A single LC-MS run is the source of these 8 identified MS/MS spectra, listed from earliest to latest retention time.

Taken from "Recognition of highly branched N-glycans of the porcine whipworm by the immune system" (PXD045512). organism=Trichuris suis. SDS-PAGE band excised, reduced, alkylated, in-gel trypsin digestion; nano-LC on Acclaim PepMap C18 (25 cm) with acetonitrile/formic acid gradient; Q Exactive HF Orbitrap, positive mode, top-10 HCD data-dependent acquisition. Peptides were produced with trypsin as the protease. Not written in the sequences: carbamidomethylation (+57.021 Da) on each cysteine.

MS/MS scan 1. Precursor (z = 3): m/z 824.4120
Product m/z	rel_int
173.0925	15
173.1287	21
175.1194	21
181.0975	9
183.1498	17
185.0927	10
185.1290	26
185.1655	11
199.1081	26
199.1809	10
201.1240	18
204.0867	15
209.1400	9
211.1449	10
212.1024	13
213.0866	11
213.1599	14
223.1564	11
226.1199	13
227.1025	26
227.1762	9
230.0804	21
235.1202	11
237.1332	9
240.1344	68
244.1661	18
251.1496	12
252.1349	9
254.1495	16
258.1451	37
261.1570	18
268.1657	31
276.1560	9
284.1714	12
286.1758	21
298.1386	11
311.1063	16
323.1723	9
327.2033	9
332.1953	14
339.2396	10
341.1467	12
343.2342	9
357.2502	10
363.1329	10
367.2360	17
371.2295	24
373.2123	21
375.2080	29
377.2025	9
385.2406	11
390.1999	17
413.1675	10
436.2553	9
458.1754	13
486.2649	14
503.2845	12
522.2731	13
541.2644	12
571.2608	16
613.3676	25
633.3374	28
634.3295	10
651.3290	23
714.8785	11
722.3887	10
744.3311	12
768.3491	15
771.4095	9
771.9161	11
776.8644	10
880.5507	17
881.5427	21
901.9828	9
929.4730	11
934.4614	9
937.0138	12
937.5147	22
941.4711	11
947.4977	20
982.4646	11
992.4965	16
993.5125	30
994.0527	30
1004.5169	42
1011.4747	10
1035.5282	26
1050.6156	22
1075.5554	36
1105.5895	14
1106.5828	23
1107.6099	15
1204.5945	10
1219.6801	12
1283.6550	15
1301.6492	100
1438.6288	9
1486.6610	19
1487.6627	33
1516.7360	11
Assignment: IATVLFYM(+15.99)SQPEAGGGTVFTTHK (0.99)
Intensity explained: 36%
Fragment matches:
m/z 185.1290: b2
m/z 235.1202: y4-NH3++
m/z 240.1344: GTV-H2O internal
m/z 258.1451: GTV internal
m/z 268.1657: b3-H2O
m/z 284.1714: y2
m/z 286.1758: b3
m/z 298.1386: PEA internal
m/z 357.2502: a4
m/z 363.1329: M(+15.99)SQ internal
m/z 367.2360: b4-H2O
m/z 385.2406: b4
m/z 458.1754: FYM(+15.99) internal
m/z 486.2649: y4
m/z 571.2608: LFYM(+15.99) internal
m/z 633.3374: y5
m/z 651.3290: y13++
m/z 929.4730: y9-H2O
m/z 947.4977: y9
m/z 1004.5169: y10
m/z 1075.5554: y11
m/z 1106.5828: b10-CH4SO
m/z 1204.5945: y12
m/z 1301.6492: y13
m/z 1516.7360: y15

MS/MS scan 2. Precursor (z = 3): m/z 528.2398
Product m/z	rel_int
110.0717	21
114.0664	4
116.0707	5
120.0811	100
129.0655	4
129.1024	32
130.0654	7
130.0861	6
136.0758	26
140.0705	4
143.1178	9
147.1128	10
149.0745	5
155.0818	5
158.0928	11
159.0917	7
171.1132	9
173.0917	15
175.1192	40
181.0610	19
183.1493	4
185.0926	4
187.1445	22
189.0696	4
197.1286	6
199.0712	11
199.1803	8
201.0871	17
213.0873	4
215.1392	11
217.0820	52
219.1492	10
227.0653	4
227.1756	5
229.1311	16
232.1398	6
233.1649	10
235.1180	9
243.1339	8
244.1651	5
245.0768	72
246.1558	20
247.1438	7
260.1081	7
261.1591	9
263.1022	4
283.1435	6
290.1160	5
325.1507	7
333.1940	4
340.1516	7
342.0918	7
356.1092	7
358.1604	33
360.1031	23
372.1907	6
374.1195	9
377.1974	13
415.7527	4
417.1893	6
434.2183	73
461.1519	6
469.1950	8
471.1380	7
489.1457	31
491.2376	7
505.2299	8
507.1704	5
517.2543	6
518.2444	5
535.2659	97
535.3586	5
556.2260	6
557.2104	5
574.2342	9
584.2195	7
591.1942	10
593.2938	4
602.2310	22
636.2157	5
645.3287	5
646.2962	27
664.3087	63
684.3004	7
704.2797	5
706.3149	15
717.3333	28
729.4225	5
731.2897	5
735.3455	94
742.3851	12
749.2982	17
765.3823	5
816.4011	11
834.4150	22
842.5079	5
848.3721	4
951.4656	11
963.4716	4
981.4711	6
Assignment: DEDELFVAETGMAR (0.99)
Intensity explained: 73%
Fragment matches:
m/z 120.0811: immonium F
m/z 143.1178: VA-CO internal
m/z 158.0928: y1-NH3
m/z 171.1132: VA internal
m/z 173.0917: AE-CO internal
m/z 175.1192: y1
m/z 189.0696: GM internal
m/z 201.0871: AE internal
m/z 215.1392: EL-CO internal
m/z 217.0820: a2
m/z 219.1492: FV-CO internal
m/z 227.0653: b2-H2O
m/z 229.1311: y2-NH3
m/z 233.1649: LF-CO internal
m/z 243.1339: EL internal
m/z 245.0768: b2
m/z 246.1558: y2
m/z 247.1438: FV internal
m/z 260.1081: GMA internal
m/z 261.1591: LF internal
m/z 290.1160: TGM internal
m/z 340.1516: DEL-H2O internal
m/z 342.0918: b3-H2O
m/z 356.1092: EDE-H2O internal
m/z 358.1604: DEL internal
m/z 360.1031: b3
m/z 374.1195: EDE internal
m/z 377.1974: y3
m/z 417.1893: y4-NH3
m/z 434.2183: y4
m/z 461.1519: a4
m/z 471.1380: b4-H2O
m/z 489.1457: b4
m/z 505.2299: DELF internal
m/z 517.2543: y5-H2O
m/z 518.2444: y5-NH3
m/z 535.2659: y5
m/z 574.2342: a5
m/z 584.2195: b5-H2O
m/z 602.2310: b5
m/z 646.2962: y6-H2O
m/z 664.3087: y6
m/z 717.3333: y7-H2O
m/z 731.2897: b6-H2O
m/z 735.3455: y7
m/z 749.2982: b6
m/z 816.4011: y8-H2O
m/z 834.4150: y8
m/z 848.3721: b7
m/z 963.4716: y9-H2O

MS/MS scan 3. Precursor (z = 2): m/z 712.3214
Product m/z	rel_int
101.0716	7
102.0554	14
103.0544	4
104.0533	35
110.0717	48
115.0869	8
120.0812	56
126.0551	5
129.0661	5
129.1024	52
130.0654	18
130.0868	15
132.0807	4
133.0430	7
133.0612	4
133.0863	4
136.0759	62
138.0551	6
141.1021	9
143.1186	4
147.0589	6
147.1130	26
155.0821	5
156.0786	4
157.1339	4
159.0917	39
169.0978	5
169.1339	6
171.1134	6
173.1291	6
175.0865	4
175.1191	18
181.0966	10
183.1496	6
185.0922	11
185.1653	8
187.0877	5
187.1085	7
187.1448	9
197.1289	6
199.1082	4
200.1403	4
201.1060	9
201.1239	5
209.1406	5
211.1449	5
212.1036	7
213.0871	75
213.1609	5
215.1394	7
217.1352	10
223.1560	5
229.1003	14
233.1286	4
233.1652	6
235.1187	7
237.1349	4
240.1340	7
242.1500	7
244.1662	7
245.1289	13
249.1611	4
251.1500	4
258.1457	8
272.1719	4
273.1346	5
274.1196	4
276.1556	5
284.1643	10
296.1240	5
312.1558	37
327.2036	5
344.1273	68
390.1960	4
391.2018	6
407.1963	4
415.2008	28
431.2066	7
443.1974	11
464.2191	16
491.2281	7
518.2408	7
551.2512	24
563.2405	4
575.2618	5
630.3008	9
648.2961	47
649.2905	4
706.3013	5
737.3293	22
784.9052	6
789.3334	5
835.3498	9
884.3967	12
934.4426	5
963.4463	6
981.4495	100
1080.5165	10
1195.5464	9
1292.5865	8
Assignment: MPDVPFWSGMEK (0.99)
Intensity explained: 50%
Fragment matches:
m/z 102.0554: immonium E
m/z 104.0533: immonium M
m/z 120.0812: immonium F
m/z 129.1024: y1-H2O
m/z 130.0868: y1-NH3
m/z 147.1130: y1
m/z 159.0917: immonium W
m/z 201.1060: a2
m/z 229.1003: b2
m/z 258.1457: y2-H2O
m/z 276.1556: y2
m/z 312.1558: PDV internal
m/z 344.1273: b3
m/z 407.1963: y3
m/z 415.2008: a4
m/z 431.2066: PFW internal
m/z 443.1974: b4
m/z 464.2191: y4
m/z 491.2281: y8++
m/z 518.2408: PFWS internal
m/z 551.2512: y5
m/z 575.2618: PFWSG internal
m/z 706.3013: PFWSGM internal
m/z 737.3293: y6
m/z 884.3967: y7
m/z 963.4463: y8-H2O
m/z 981.4495: y8
m/z 1080.5165: y9
m/z 1195.5464: y10

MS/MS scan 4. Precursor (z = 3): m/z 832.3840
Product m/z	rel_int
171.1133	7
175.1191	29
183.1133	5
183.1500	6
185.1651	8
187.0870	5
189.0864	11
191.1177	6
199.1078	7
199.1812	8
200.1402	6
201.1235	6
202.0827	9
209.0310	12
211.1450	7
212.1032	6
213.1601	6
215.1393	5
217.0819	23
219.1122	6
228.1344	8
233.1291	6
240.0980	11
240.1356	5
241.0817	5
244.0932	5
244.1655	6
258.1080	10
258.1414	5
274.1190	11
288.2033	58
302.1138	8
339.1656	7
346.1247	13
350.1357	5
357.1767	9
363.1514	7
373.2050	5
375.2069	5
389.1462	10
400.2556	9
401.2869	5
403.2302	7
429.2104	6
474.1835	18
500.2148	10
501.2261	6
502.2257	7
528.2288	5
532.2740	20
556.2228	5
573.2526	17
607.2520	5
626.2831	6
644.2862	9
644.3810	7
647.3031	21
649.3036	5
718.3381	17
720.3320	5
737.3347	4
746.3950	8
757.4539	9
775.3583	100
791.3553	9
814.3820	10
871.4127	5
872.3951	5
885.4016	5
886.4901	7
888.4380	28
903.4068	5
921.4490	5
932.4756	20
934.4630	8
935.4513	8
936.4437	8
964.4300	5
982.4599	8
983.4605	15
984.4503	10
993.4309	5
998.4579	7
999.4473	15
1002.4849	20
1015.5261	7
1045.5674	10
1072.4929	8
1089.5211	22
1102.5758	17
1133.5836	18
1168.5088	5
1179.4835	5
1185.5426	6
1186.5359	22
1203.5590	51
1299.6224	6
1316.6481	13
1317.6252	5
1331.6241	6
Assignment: SEEQVAFSDWINSNLGADEDLR (0.99)
Intensity explained: 61%
Fragment matches:
m/z 171.1133: VA internal
m/z 175.1191: y1
m/z 189.0864: a2
m/z 191.1177: AF-CO internal
m/z 200.1402: QV-CO internal
m/z 202.0827: NS internal
m/z 217.0819: b2
m/z 219.1122: AF internal
m/z 228.1344: QV internal
m/z 240.0980: EQ-H2O internal
m/z 244.0932: GAD internal
m/z 258.1080: EQ internal
m/z 274.1190: DW-CO internal
m/z 288.2033: y2
m/z 302.1138: DW internal
m/z 339.1656: EQV-H2O internal
m/z 346.1247: b3
m/z 350.1357: FSD internal
m/z 357.1767: EQV internal
m/z 389.1462: SDW internal
m/z 403.2302: y3
m/z 429.2104: INSN internal
m/z 474.1835: b4
m/z 532.2740: y4
m/z 556.2228: b5-NH3
m/z 573.2526: b5
m/z 626.2831: b6-H2O
m/z 644.2862: b6
m/z 647.3031: y5
m/z 718.3381: y6
m/z 775.3583: y7
m/z 791.3553: b7
m/z 871.4127: y8-NH3
m/z 888.4380: y8
m/z 1002.4849: y9
m/z 1072.4929: y10-NH3
m/z 1089.5211: y10
m/z 1185.5426: y11-H2O
m/z 1186.5359: y11-NH3
m/z 1203.5590: y11
m/z 1299.6224: y12-NH3
m/z 1316.6481: y12

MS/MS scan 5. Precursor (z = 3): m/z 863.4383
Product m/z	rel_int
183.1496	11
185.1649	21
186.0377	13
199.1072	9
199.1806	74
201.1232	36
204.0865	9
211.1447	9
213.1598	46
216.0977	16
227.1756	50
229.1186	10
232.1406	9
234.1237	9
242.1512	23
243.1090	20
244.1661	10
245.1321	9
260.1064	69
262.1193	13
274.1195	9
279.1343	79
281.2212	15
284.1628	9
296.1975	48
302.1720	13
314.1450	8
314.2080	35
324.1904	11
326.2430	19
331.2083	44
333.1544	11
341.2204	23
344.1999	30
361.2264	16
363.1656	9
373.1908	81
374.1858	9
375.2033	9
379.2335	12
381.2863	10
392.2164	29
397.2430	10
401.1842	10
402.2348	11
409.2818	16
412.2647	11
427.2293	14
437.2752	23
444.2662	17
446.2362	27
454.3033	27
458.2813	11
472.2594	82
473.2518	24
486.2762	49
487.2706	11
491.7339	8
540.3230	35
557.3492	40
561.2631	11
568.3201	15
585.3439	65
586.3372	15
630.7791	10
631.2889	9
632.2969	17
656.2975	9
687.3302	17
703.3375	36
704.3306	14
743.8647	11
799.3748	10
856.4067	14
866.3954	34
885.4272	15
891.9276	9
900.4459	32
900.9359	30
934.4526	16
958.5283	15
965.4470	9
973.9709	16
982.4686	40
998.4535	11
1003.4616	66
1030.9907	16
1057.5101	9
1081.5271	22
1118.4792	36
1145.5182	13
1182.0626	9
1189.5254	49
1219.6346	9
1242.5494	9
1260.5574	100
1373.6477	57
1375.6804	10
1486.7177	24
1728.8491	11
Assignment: ILSLTNFANQLIAADHYAADDVGR (0.99)
Intensity explained: 42%
Fragment matches:
m/z 199.1806: a2
m/z 227.1756: b2
m/z 232.1406: y2
m/z 284.1628: SLT-H2O internal
m/z 296.1975: b3-H2O
m/z 302.1720: SLT internal
m/z 314.1450: ANQ internal
m/z 314.2080: b3
m/z 331.2083: y3
m/z 333.1544: NFA internal
m/z 363.1656: TNF internal
m/z 409.2818: b4-H2O
m/z 427.2293: ANQL internal
m/z 446.2362: y4
m/z 561.2631: y5
m/z 630.7791: y12++
m/z 632.2969: y6
m/z 687.3302: y13++
m/z 703.3375: y7
m/z 743.8647: y14++
m/z 799.3748: y15-NH3++
m/z 856.4067: y16-NH3++
m/z 866.3954: y8
m/z 891.9276: y17-NH3++
m/z 900.4459: y17++
m/z 965.4470: y18-NH3++
m/z 973.9709: y18++
m/z 1003.4616: y9
m/z 1030.9907: y19++
m/z 1081.5271: y20++
m/z 1118.4792: y10
m/z 1189.5254: y11
m/z 1242.5494: y12-H2O
m/z 1260.5574: y12
m/z 1373.6477: y13
m/z 1486.7177: y14
m/z 1728.8491: y16

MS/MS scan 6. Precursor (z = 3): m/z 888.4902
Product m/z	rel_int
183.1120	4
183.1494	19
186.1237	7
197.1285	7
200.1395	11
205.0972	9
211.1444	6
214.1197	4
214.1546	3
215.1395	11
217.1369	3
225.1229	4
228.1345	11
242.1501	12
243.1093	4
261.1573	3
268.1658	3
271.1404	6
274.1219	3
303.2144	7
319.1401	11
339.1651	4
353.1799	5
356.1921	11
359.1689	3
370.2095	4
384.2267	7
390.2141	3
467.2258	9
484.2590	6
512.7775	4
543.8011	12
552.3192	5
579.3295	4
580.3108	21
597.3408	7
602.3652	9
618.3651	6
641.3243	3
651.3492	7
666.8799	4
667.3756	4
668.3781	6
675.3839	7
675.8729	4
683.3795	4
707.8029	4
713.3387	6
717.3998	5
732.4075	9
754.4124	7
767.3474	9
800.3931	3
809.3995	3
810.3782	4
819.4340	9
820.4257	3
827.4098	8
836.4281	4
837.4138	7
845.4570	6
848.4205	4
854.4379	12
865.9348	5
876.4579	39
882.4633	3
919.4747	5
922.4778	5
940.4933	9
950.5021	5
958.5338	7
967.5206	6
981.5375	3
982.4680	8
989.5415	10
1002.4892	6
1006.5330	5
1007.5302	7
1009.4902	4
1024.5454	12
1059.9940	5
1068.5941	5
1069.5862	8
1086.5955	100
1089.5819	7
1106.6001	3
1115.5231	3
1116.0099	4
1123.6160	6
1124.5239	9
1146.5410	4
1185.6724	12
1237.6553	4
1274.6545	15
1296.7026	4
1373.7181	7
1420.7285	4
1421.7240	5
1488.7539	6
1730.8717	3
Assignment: QLQNIAGELGVNLQVPIGSGGPFNIK (0.99)
Intensity explained: 61%
Fragment matches:
m/z 183.1494: PI-CO internal
m/z 186.1237: VN-CO internal
m/z 197.1285: VP internal
m/z 200.1395: NI-CO internal
m/z 211.1444: PI internal
m/z 214.1197: VN internal
m/z 214.1546: a2
m/z 225.1229: b2-NH3
m/z 228.1345: NI internal
m/z 242.1501: b2
m/z 243.1093: QN internal
m/z 261.1573: y4++
m/z 268.1658: PIG internal
m/z 271.1404: GVN internal
m/z 353.1799: b3-NH3
m/z 356.1921: LQN internal
m/z 370.2095: b3
m/z 384.2267: LGVN internal
m/z 467.2258: b4-NH3
m/z 484.2590: b4
m/z 543.8011: y11++
m/z 579.3295: b5-H2O
m/z 580.3108: b5-NH3
m/z 597.3408: b5
m/z 618.3651: y5
m/z 651.3492: b6-NH3
m/z 668.3781: b6
m/z 675.3839: y6
m/z 732.4075: y7
m/z 819.4340: y8
m/z 836.4281: b8-H2O
m/z 837.4138: b8-NH3
m/z 854.4379: b8
m/z 876.4579: y9
m/z 950.5021: b9-NH3
m/z 967.5206: b9
m/z 989.5415: y10
m/z 1006.5330: b10-H2O
m/z 1007.5302: b10-NH3
m/z 1024.5454: b10
m/z 1068.5941: y11-H2O
m/z 1086.5955: y11
m/z 1123.6160: b11
m/z 1185.6724: y12
m/z 1237.6553: b12
m/z 1296.7026: y13-NH3

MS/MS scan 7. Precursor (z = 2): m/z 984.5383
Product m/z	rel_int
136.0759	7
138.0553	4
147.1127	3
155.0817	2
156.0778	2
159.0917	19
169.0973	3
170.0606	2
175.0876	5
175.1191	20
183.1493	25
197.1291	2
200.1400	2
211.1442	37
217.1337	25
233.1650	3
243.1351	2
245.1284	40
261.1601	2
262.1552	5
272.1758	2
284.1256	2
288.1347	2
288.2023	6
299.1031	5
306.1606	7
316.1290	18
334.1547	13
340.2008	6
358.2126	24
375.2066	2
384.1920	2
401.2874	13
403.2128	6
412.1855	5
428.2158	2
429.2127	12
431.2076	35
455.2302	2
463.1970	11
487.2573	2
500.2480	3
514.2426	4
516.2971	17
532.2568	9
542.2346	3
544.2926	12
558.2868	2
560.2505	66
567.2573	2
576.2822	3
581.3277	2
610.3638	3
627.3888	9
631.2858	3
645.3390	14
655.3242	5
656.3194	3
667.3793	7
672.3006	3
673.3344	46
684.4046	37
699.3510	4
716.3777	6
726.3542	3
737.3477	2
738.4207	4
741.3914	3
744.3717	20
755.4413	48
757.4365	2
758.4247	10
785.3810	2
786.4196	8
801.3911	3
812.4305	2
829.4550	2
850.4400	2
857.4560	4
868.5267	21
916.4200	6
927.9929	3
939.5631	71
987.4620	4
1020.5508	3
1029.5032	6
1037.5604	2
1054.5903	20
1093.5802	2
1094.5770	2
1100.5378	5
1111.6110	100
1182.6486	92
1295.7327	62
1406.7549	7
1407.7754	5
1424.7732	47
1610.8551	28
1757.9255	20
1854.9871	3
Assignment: IPFWELAGDAIAGPELLR (0.99)
Intensity explained: 88%
Fragment matches:
m/z 155.0817: GP internal
m/z 159.0917: immonium W
m/z 175.1191: y1
m/z 183.1493: a2
m/z 211.1442: b2
m/z 217.1337: PF-CO internal
m/z 243.1351: EL internal
m/z 245.1284: PF internal
m/z 284.1256: GPE internal
m/z 288.1347: WE-CO internal
m/z 288.2023: y2
m/z 306.1606: FW-CO internal
m/z 316.1290: WE internal
m/z 334.1547: FW internal
m/z 340.2008: b3-H2O
m/z 358.2126: b3
m/z 401.2874: y3
m/z 429.2127: WEL internal
m/z 431.2076: PFW internal
m/z 463.1970: FWE internal
m/z 500.2480: WELA internal
m/z 516.2971: a4
m/z 544.2926: b4
m/z 560.2505: PFWE internal
m/z 576.2822: FWEL internal
m/z 627.3888: y5
m/z 645.3390: a5
m/z 655.3242: b5-H2O
m/z 667.3793: y6-NH3
m/z 673.3344: b5
m/z 684.4046: y6
m/z 738.4207: y7-NH3
m/z 744.3717: PFWELA internal
m/z 755.4413: y7
m/z 758.4247: a6
m/z 786.4196: b6
m/z 857.4560: b7
m/z 868.5267: y8
m/z 927.9929: y17++
m/z 939.5631: y9
m/z 1029.5032: b9
m/z 1037.5604: y10-NH3
m/z 1054.5903: y10
m/z 1094.5770: y11-NH3
m/z 1100.5378: b10
m/z 1111.6110: y11
m/z 1182.6486: y12
m/z 1295.7327: y13
m/z 1406.7549: y14-H2O
m/z 1424.7732: y14
m/z 1610.8551: y15
m/z 1757.9255: y16
m/z 1854.9871: y17

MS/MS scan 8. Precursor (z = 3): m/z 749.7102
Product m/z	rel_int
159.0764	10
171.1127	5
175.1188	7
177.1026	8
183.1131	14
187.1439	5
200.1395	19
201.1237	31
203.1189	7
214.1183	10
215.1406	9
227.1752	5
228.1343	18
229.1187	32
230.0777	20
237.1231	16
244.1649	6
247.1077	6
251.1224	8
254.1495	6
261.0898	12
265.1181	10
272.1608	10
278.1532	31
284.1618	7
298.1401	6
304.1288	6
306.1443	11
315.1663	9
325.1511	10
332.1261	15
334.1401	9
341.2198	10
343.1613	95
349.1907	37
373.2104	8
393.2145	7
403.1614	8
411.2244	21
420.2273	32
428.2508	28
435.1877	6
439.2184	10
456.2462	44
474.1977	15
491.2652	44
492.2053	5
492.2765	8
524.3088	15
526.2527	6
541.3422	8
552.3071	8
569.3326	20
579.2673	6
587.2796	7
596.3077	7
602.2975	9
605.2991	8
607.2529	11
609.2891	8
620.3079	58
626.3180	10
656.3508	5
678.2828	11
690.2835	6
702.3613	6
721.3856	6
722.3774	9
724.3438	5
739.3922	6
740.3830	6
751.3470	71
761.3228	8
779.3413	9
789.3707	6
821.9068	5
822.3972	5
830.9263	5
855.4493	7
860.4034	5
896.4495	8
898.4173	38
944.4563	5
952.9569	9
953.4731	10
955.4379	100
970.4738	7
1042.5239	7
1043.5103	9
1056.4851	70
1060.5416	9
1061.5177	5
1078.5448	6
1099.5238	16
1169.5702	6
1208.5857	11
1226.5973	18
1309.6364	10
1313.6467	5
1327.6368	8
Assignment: LDNLLSTYTGLTGFMEAAAMK (0.90)
Intensity explained: 72%
Fragment matches:
m/z 159.0764: TG internal
m/z 171.1127: GL internal
m/z 187.1439: LT-CO internal
m/z 200.1395: NL-CO internal
m/z 201.1237: a2
m/z 214.1183: AAA internal
m/z 215.1406: LT internal
m/z 227.1752: LL internal
m/z 228.1343: NL internal
m/z 229.1187: b2
m/z 230.0777: DN internal
m/z 237.1231: TY-CO internal
m/z 247.1077: TY-H2O internal
m/z 254.1495: TGL-H2O internal
m/z 261.0898: ME internal
m/z 265.1181: TY internal
m/z 272.1608: TGL internal
m/z 278.1532: y2
m/z 306.1443: TGF internal
m/z 315.1663: a3
m/z 325.1511: b3-H2O
m/z 332.1261: MEA internal
m/z 341.2198: NLL internal
m/z 343.1613: b3
m/z 349.1907: y3
m/z 373.2104: TGLT internal
m/z 420.2273: y4
m/z 428.2508: a4
m/z 439.2184: b4-NH3
m/z 456.2462: b4
m/z 491.2652: y5
m/z 552.3071: b5-NH3
m/z 569.3326: b5
m/z 602.2975: y6-H2O
m/z 620.3079: y6
m/z 739.3922: b7-H2O
m/z 740.3830: b7-NH3
m/z 751.3470: y7
m/z 898.4173: y8
m/z 955.4379: y9
m/z 1056.4851: y10
m/z 1060.5416: b10-H2O
m/z 1061.5177: b10-NH3
m/z 1078.5448: b10
m/z 1169.5702: y11
m/z 1208.5857: y12-H2O
m/z 1226.5973: y12
m/z 1309.6364: y13-H2O
m/z 1327.6368: y13